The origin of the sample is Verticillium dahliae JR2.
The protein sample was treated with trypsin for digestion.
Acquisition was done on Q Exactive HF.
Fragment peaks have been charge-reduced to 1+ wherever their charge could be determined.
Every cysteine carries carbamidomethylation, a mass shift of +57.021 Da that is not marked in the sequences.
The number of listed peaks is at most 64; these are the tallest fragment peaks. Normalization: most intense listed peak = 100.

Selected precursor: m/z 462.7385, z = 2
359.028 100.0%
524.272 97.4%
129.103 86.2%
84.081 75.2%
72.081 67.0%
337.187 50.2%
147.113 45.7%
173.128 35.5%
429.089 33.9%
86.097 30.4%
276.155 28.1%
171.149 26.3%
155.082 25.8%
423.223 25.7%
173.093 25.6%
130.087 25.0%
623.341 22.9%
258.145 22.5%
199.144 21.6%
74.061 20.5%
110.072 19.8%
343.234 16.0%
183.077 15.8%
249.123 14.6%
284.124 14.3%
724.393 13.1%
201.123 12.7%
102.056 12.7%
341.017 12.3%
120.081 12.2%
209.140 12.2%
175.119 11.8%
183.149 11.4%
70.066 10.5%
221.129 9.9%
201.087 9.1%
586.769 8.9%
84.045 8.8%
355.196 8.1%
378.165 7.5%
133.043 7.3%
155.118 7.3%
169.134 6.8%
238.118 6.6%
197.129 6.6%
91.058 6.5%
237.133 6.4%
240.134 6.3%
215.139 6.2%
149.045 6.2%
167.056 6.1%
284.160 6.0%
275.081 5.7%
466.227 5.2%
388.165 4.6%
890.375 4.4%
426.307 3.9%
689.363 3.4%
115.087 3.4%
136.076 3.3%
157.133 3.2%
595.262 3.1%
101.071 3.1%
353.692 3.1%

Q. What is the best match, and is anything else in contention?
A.
1. EATVTFEK (prob. 99%)

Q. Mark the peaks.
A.
147.113,y1+ +K
276.155,y2+ +E
423.223,y3+ +F
524.272,y4+ +T
623.341,y5+ +V
724.393,y6+ +T
201.087,b2+ +EA
129.103,y1-H2O+
130.087,y1-NH3+
258.145,y2-H2O+
353.692,y6-H2O++
183.077,b2-H2O+
284.124,b3-H2O+
102.056,a1+
173.093,a2+
378.165,int. TFE
72.081,imm(V)
74.061,imm(T)
84.045,imm(E-H2O)
84.081,imm(K-NH3)
120.081,imm(F)

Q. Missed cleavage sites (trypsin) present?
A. Missed sites: 0.

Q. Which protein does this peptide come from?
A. RRM domain-containing protein (BJF96_g6630, A0A2J8E3J2), residues 43 to 50.

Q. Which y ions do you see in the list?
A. y1, y2, y3, y4, y5 and y6.